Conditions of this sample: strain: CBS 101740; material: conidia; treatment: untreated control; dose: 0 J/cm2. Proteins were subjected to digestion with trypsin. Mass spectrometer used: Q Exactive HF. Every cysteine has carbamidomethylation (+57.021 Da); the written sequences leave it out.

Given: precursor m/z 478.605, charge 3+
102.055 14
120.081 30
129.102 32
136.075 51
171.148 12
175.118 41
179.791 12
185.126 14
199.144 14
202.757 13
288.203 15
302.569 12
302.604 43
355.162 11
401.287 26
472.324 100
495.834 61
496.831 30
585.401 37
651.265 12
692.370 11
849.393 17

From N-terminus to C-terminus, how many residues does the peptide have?
12 amino acid residues.

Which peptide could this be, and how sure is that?
VVKDDYEIALLR (firm, 99%)

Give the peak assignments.
* 175.118 = y1
* 288.203 = y2
* 401.287 = y3
* 472.324 = y4
* 199.144 = b2
* 849.393 = b7
* 171.148 = a2
* 185.126 = int IA
* 102.055 = imm. E
* 136.075 = imm. Y

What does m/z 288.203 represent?
Assignment for m/z 288.203: y2, i.e. the last 2 residues (LR), charge 1+.

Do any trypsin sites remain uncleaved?
1, namely after K3.

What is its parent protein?
Probable Xaa-Pro aminopeptidase PEPP (ASPBRDRAFT_135871, A0A1L9U7G4), residues 172 to 183.

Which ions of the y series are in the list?
y1, y2, y3 and y4.